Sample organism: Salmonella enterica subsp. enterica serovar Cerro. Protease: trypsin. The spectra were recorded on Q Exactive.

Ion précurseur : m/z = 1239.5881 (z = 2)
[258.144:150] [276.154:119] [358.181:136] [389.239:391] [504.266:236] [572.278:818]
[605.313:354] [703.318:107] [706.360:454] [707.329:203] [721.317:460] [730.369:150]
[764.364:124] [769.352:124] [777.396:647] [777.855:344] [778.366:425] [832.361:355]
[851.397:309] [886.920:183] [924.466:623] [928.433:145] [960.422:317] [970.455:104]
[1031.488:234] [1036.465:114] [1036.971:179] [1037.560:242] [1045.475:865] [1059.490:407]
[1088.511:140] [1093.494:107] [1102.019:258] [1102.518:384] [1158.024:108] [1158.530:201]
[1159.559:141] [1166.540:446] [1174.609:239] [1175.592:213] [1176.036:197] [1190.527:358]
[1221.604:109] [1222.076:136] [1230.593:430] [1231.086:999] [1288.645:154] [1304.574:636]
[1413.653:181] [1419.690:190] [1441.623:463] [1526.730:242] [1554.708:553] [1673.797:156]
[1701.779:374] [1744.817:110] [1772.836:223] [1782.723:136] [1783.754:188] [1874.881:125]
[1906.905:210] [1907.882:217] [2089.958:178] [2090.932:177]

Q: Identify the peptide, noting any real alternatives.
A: SNRVDMEQVMNHLFATTDLEK
Assignment confidence: 0.99
Lower-ranked matches: none in contention

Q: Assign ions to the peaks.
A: precursor-NH3++ 1231.086, b18++ 1045.475, b5 572.278, y7 777.396, b11 1304.574, y8 924.466, b13 1554.708, b12 1441.623, b12++ 721.317, y6 706.360, b20++ 1166.540, precursor-H2O++ 1230.593, b9 1059.490, y3 389.239, b19++ 13C 1102.518, b14 1701.779, b10 1190.527, b7 832.361, y5 605.313, b13++ 777.855, b8 960.422, b14++ 851.397, b19++ 1102.019, y9 1037.560, y10 1174.609, y4 504.266, a9 1031.488, b15 1772.836, y16 1906.905, b20-NH3++ 13C 1158.530, y12 1419.690, b15++ 886.920, b18-NH3++ 1036.971, b18 2089.958, a14 1673.797, y11 1288.645, y2-H2O 258.144, b16-H2O++ 928.433, b3 358.181, b13-NH3++ 769.352, y2 276.154, b18-H2O++ 1036.465, a15 1744.817, b20-NH3++ 1158.024, b19-NH3++ 1093.494, b6 703.318

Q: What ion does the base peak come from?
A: Identity of m/z 1231.086: precursor-NH3++ - the whole peptide after loss of ammonia.

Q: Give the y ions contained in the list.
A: y2, y3, y4, y5, y6, y7, y8, y9, y10, y11, y12 and y16.

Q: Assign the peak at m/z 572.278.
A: m/z 572.278 is assigned as b5, that is, the first 5 residues (SNRVD), charge 1+.

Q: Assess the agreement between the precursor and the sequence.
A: The error is -2.5 ppm relative to the theoretical m/z of 1239.5912.